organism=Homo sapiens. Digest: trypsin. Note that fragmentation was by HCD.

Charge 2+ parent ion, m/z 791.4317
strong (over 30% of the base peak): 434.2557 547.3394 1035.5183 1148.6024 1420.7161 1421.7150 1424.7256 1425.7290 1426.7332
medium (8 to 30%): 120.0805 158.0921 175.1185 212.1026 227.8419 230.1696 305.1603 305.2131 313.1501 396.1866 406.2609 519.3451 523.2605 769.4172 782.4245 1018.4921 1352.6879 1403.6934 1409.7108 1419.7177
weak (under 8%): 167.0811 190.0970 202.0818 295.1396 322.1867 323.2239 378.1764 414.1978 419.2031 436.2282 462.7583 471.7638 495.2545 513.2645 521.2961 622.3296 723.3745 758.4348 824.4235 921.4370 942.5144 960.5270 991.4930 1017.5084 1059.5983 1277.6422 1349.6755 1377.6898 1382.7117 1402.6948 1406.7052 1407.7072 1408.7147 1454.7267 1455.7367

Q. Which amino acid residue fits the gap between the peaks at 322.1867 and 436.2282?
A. The difference is 114.0415, which corresponds to asparagine (N), residue mass 114.0429.

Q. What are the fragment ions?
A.
175.1185 → y1
322.1867 → y2
436.2282 → y3
523.2605 → y4
622.3296 → y5
723.3745 → y6
824.4235 → y7
1035.5183 → y9
1148.6024 → y10
434.2557 → b1
547.3394 → b2
758.4348 → b4
960.5270 → b6
1059.5983 → b7
158.0921 → y1-NH3
305.1603 → y2-NH3
419.2031 → y3-NH3
921.4370 → y8-NH3
1017.5084 → y9-H2O
1018.4921 → y9-NH3
942.5144 → b6-H2O
406.2609 → a1
519.3451 → a2
782.4245 → precursor-H2O²⁺
202.0818 → int. SN
212.1026 → int. PN
295.1396 → int. PNT-H2O
313.1501 → int. PNT
414.1978 → int. PNTT
513.2645 → int. PNTTV
120.0805 → immonium F
305.2131 → intact tag

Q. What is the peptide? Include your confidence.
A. [TMTpro]-EIPNTTVSNFR - 99%

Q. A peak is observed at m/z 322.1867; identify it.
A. You are looking at y2 at m/z 322.1867, which corresponds to the last 2 residues (FR), charge 1+.

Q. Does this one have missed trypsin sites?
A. There are none.

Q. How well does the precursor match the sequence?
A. Taking 791.4314 as the calculated m/z, the error equals +0.3 ppm.